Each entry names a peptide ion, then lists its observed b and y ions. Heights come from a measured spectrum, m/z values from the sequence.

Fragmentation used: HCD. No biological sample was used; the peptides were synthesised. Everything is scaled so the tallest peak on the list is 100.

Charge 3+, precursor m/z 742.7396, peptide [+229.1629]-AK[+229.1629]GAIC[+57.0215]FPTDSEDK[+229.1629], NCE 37
301.207 : 4 <b1>, 329.736 : 3 <b2++>, 358.247 : 4 <b3++>, 376.276 : 48 <y1>, 393.766 : 37 <b4++>, 450.308 : 31 <b5++>,
491.303 : 18 <y2>, 510.756 : 16 <y7++>, 530.323 : 100 <b6++>, 584.290 : 4 <y8++>, 603.857 : 37 <b7++>, 620.345 : 11 <y3>,
652.383 : 1 <b8++>, 658.465 : 4 <b2>, 702.907 : 4 <b9++>, 707.377 : 41 <y4>, 715.487 : 4 <b3>, 760.421 : 14 <b10++>,
786.524 : 15 <b4>, 803.937 : 2 <b11++>, 822.404 : 25 <y5>, 868.458 : 1 <b12++>, 899.608 : 15 <b5>, 923.452 : 26 <y6>,
925.972 : 4 <b13++>, 963.506 : 2 <y13++>, 1020.505 : 64 <y7>, 1059.639 : 16 <b6>, 1167.573 : 10 <y8>, 1206.707 : 10 <b7>,
1327.604 : 6 <y9>, 1440.688 : 1 <y10>, 1519.834 : 1 <b10>

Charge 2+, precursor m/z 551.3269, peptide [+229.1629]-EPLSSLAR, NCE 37
175.119 : 49 <y1>, 246.156 : 3 <y2>, 359.213 : 58 <b1>, 372.224 : 1 <y7++>, 446.272 : 4 <y4>, 456.266 : 7 <b2>,
533.304 : 7 <y5>, 569.350 : 11 <b3>, 646.388 : 3 <y6>, 656.382 : 11 <b4>, 743.441 : 100 <y7>, 856.498 : 14 <b6>,
927.535 : 11 <b7>

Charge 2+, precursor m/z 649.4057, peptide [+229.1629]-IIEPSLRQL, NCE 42
132.102 : 4 <y1>, 260.160 : 8 <y2>, 343.254 : 100 <b1>, 357.219 : 3 <y6++>, 416.262 : 10 <y3>, 456.338 : 51 <b2>,
519.829 : 21 <b7++>, 529.346 : 19 <y4>, 583.858 : 2 <b8++>, 585.381 : 91 <b3>, 616.378 : 3 <y5>, 682.434 : 5 <b4>,
713.430 : 70 <y6>, 769.466 : 29 <b5>, 842.473 : 15 <y7>, 882.550 : 8 <b6>, 955.557 : 22 <y8>

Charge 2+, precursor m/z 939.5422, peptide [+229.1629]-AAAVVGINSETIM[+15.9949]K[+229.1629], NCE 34
301.207 : 35 <b1>, 372.244 : 43 <b2>, 376.276 : 33 <y1>, 443.282 : 86 <b3>, 523.311 : 13 <y2>, 542.350 : 100 <b4>,
636.395 : 4 <y3>, 641.418 : 55 <b5>, 698.440 : 29 <b6>, 737.443 : 6 <y4>, 811.524 : 18 <b7>, 866.485 : 2 <y5>,
925.567 : 8 <b8>, 953.518 : 3 <y6>, 1012.599 : 3 <b9>, 1067.560 : 7 <y7>, 1141.641 : 5 <b10>, 1180.645 : 2 <y8>,
1237.666 : 10 <y9>, 1242.689 : 4 <b11>, 1336.734 : 5 <y10>, 1355.773 : 3 <b12>, 1435.803 : 2 <y11>

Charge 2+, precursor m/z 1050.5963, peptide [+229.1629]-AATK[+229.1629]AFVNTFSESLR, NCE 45
175.119 : 100 <y1>, 288.203 : 13 <y2>, 301.207 : 72 <b1>, 372.244 : 54 <b2>, 375.235 : 32 <y3>, 473.292 : 27 <b3>,
504.278 : 6 <y4>, 574.366 : 8 <b7++>, 591.310 : 10 <y5>, 631.387 : 24 <b8++>, 681.911 : 7 <b9++>, 738.378 : 8 <y6>,
830.550 : 19 <b4>, 839.426 : 6 <y7>, 901.587 : 10 <b5>, 1048.656 : 5 <b6>, 1052.537 : 5 <y9>, 1270.643 : 4 <y11>

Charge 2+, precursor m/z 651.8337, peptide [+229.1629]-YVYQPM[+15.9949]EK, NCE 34
147.113 : 12 <y1>, 276.155 : 16 <y2>, 393.234 : 12 <b1>, 423.191 : 4 <y3>, 492.302 : 26 <b2>, 520.244 : 36 <y4>,
648.302 : 3 <y5>, 655.365 : 41 <b3>, 783.424 : 100 <b4>, 811.365 : 2 <y6>, 880.477 : 3 <b5>, 1027.512 : 4 <b6>,
1156.555 : 3 <b7>

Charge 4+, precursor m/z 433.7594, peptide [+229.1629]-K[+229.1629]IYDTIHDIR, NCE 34
175.119 : 8 <y1>, 270.648 : 38 <y4++>, 288.203 : 58 <y2>, 294.218 : 4 <b1++>, 327.190 : 2 <y5++>, 350.760 : 9 <b2++>,
377.714 : 3 <y6++>, 403.230 : 22 <y3>, 432.291 : 11 <b3++>, 443.936 : 1 <b7+++>, 482.278 : 4 <b8+++>, 489.805 : 100 <b4++>,
540.329 : 48 <b5++>, 596.871 : 10 <b6++>, 653.373 : 2 <y5>, 754.421 : 1 <y6>, 869.448 : 1 <y7>

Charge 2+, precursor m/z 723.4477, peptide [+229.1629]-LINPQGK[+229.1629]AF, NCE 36
343.254 : 69 <b1>, 438.761 : 3 <y6++>, 456.338 : 42 <b2>, 570.381 : 55 <b3>, 594.381 : 8 <y3>, 605.390 : 18 <b7++>,
640.908 : 23 <b8++>, 651.403 : 33 <y4>, 667.434 : 3 <b4>, 779.461 : 10 <y5>, 795.493 : 10 <b5>, 852.514 : 5 <b6>,
876.514 : 100 <y6>, 990.557 : 45 <y7>, 1103.641 : 28 <y8>

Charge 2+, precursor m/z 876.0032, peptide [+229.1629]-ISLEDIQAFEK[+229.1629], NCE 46
343.254 : 66 <b1>, 376.276 : 44 <y1>, 430.286 : 68 <b2>, 505.318 : 18 <y2>, 543.370 : 18 <b3>, 652.387 : 15 <y3>,
672.413 : 22 <b4>, 723.424 : 14 <y4>, 787.440 : 100 <b5>, 851.482 : 4 <y5>, 900.524 : 10 <b6>, 964.567 : 4 <y6>,
1028.583 : 8 <b7>, 1099.620 : 2 <b8>

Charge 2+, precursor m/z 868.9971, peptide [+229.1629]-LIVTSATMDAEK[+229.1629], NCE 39
343.254 : 100 <b1>, 376.276 : 39 <y1>, 456.338 : 70 <b2>, 505.318 : 13 <y2>, 555.407 : 32 <b3>, 576.355 : 46 <y3>,
656.454 : 14 <b4>, 691.382 : 11 <y4>, 743.486 : 9 <b5>, 814.524 : 7 <b6>, 822.423 : 6 <y5>, 915.571 : 5 <b7>,
923.471 : 8 <y6>, 994.508 : 5 <y7>, 1081.540 : 6 <y8>, 1161.639 : 5 <b9>, 1182.587 : 8 <y9>, 1232.676 : 2 <b10>,
1281.656 : 5 <y10>, 1394.740 : 2 <y11>